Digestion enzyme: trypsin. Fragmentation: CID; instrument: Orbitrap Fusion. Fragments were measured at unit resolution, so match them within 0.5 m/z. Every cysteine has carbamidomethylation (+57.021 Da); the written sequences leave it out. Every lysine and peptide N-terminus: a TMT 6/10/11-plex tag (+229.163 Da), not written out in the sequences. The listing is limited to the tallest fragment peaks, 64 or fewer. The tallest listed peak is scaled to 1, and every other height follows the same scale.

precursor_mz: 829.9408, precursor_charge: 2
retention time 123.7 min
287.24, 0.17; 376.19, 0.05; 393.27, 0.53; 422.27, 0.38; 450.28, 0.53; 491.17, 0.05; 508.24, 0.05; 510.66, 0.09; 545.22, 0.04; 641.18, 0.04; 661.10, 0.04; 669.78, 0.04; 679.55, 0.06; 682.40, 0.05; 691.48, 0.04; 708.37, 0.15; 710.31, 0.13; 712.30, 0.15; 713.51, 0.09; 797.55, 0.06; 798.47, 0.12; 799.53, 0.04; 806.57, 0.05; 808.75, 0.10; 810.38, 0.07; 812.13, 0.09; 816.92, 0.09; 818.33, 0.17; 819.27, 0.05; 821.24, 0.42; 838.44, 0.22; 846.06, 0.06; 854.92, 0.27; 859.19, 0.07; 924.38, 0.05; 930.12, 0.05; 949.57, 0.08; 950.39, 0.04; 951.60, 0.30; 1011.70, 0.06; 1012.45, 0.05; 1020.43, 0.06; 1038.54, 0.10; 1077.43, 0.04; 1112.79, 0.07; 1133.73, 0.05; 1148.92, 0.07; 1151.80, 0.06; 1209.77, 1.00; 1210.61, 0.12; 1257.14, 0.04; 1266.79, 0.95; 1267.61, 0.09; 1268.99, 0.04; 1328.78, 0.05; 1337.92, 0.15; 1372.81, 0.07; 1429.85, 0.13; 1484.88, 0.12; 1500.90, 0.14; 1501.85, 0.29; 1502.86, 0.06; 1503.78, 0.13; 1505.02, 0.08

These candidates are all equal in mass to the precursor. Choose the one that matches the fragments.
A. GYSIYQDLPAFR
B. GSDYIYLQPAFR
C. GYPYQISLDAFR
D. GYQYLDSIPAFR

Choice C (GYPYQISLDAFR).

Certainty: 0.99
Assignments: 393.27 y3+, 508.24 y4+, 708.37 y6+, 949.57 y8+, 1112.79 y9+, 1209.77 y10+, 1372.81 y11+, 287.24 b1+, 450.28 b2+, 710.31 b4+, 838.44 b5+, 951.60 b6+, 1038.54 b7+, 1151.80 b8+, 1266.79 b9+, 1337.92 b10+, 1484.88 b11+, 376.19 y3-NH3+, 491.17 y4-NH3+, 691.48 y6-NH3+, 1020.43 b7-H2O+, 1133.73 b8-H2O+, 422.27 a2+, 682.40 a4+, 810.38 a5+, 821.24 p-H2O++, 950.39 y8+ 13C, 1210.61 y10+ 13C, 1267.61 b9+ 13C